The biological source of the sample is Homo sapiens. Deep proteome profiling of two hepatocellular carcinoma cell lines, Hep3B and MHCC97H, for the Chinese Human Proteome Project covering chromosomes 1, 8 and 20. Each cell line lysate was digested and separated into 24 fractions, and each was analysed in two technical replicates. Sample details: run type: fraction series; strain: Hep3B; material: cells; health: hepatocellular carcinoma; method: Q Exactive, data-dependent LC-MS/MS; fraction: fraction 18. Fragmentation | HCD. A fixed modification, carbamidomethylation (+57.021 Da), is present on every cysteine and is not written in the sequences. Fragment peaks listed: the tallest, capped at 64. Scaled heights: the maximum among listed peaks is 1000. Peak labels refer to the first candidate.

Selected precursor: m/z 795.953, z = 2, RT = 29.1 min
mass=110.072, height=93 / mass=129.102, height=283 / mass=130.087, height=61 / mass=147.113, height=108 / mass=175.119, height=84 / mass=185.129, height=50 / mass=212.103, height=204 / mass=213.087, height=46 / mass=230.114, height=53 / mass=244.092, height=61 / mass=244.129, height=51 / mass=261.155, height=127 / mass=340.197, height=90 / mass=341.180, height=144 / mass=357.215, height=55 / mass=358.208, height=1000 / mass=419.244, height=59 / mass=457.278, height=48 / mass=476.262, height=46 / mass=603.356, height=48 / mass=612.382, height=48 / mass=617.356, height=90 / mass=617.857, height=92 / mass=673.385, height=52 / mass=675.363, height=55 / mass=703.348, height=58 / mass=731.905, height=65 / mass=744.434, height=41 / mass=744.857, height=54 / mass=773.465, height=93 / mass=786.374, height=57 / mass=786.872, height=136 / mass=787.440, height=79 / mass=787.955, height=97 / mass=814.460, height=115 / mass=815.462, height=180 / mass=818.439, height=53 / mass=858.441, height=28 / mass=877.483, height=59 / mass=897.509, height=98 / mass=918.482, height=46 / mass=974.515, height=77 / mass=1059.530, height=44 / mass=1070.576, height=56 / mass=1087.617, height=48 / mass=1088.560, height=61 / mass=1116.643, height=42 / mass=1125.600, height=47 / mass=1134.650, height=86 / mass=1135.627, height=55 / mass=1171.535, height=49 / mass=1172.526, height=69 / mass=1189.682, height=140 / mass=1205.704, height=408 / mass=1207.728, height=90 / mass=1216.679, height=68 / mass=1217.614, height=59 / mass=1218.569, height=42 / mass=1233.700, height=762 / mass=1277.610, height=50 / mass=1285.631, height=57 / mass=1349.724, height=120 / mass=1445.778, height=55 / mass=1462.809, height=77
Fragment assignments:
* 147.11 = y1 +K
* 261.16 = y2 +N
* 358.21 = y3 +P
* 457.28 = y4 +V
* 818.44 = y7 +PYT
* 1087.62 = y9 +LR
* 617.86 = y10++ +F
* 1349.72 = y11 +D
* 675.36 = y11++
* 1462.81 = y12 +L
* 731.91 = y12++
* 357.22 = b3 +KLD
* 617.36 = b5 +FL
* 773.47 = b6 +R
* 1233.70 = b10
* 129.10 = y1-H2O
* 130.09 = y1-NH3
* 244.13 = y2-NH3
* 340.20 = y3-H2O
* 341.18 = y3-NH3
* 1445.78 = y12-NH3
* 1216.68 = b10-NH3
* 1205.70 = a10
* 787.44 = p-NH3++
* 212.10 = int(PN)
First choice: KLDFLRPYTVPNK - 99%
Mods: none
Elemental formula: C75H119N19O19
Calculated mass: 1589.8930 Da
Intensity explained: 62%
Backbone bonds with an ion: 10 of 12
From protein: Proteasome subunit beta type-7 (PSMB7, Q99436)
Location: 225-237
Protein's organism: Homo sapiens
Measured neutral mass: 1589.891 Da
Order taken from the database: P7-T9